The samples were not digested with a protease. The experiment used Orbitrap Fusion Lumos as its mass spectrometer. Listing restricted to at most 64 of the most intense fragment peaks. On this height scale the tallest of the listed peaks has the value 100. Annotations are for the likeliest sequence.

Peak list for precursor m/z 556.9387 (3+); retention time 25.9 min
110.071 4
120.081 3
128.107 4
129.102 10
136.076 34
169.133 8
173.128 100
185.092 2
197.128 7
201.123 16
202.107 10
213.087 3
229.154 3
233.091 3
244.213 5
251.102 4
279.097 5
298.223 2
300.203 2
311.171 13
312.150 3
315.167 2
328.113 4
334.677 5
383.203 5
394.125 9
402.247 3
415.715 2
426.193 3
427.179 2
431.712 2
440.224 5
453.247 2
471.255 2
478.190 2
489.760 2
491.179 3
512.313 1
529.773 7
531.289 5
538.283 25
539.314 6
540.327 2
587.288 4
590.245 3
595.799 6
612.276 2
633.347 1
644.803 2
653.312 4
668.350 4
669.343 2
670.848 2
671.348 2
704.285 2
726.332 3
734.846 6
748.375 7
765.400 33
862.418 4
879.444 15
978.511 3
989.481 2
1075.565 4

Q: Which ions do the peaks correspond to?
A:
110.071 immonium H
136.076 immonium Y
169.133 int(PV-CO)
173.128 a2
185.092 int(DP-CO)
197.128 int(PV)
201.123 b2
213.087 int(DP)
251.102 int(YD-CO)
279.097 int(YD)
311.171 int(PVN)
328.113 int(DDP)
334.677 y5++
383.203 y6++
394.125 int(YDD)
402.247 y3
427.179 int(DDPV)
431.712 y7-NH3++
440.224 y7++
489.760 y8++
491.179 int(YDDP)
529.773 y9-NH3++
531.289 y4
538.283 y9++
587.288 y10-NH3++
595.799 y10++
633.347 int(PHERI)
644.803 y11-NH3++
653.312 y11++
668.350 y5
726.332 y12-NH3++
734.846 y12++
748.375 y6-NH3
765.400 y6
862.418 y7-NH3
879.444 y7
978.511 y8
1075.565 y9

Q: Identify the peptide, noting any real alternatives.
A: SIYDDPVNPHERIN
Conf.: 0.99

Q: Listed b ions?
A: b2.

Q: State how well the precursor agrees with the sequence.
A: +2.3 ppm, based on a calculated m/z of 556.9374.

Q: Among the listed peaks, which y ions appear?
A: y3, y4, y5, y6, y7, y8, y9, y10, y11 and y12.

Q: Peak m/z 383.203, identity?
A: The ion y6++ accounts for m/z 383.203: the last 6 residues (PHERIN), charge 2+.